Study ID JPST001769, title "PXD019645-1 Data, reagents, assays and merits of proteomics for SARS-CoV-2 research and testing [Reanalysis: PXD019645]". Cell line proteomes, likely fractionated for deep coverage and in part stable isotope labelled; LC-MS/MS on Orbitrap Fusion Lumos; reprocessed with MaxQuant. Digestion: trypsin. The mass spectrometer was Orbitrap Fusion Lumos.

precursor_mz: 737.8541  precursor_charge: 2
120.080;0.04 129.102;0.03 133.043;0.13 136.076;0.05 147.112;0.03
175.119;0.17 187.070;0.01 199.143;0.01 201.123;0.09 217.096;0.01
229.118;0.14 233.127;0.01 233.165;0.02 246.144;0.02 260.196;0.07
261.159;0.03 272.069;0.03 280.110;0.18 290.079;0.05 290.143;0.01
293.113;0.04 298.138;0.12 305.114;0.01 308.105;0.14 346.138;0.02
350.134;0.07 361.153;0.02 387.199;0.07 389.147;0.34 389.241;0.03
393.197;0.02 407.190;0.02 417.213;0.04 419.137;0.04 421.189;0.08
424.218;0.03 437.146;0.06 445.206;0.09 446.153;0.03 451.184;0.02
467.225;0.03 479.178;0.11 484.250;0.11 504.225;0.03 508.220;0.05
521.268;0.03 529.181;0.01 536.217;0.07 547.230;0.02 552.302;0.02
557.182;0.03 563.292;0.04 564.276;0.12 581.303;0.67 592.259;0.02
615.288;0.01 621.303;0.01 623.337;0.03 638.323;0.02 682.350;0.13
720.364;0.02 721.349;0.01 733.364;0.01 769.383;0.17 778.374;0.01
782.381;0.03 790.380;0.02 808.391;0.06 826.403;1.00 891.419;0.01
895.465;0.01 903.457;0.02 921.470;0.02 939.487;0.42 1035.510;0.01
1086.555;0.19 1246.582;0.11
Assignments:
| m/z | ion |
|---|---|
| 175.119 | y1 |
| 290.143 | y2 |
| 387.199 | y3 |
| 484.250 | y4 |
| 581.303 | y5 |
| 682.350 | y6 |
| 769.383 | y7 |
| 826.403 | y8 |
| 939.487 | y9 |
| 1086.555 | y10 |
| 1246.582 | y11 |
| 229.118 | b2 |
| 389.147 | b3 |
| 536.217 | b4 |
| 467.225 | y4-NH3 |
| 563.292 | y5-H2O |
| 564.276 | y5-NH3 |
| 808.391 | y8-H2O |
| 921.470 | y9-H2O |
| 615.288 | y11-NH3++ |
| 201.123 | a2 |
| 361.153 | a3 |
| 508.220 | a4 |
| 233.165 | int. FI-CO |
| 261.159 | int. FI |
| 272.069 | int. EC(cam)-H2O |
| 280.110 | int. C(cam)F-CO |
| 290.079 | int. EC(cam) |
| 308.105 | int. C(cam)F |
| 407.190 | int. PPPD |
| 419.137 | int. EC(cam)F-H2O |
| 421.189 | int. C(cam)FI |
| 437.146 | int. EC(cam)F |
| 120.080 | imm(F) |
| 133.043 | imm(C(cam)) |
ID: VEC(cam)FIGSTPPPDR [almost certain]
Mods: carbamidomethylation on C3 | Molecular formula: C64H99N17O21S | Matched intensity: 79% | Bonds covered: 11 of 12 | Neutral mass: 1473.694 Da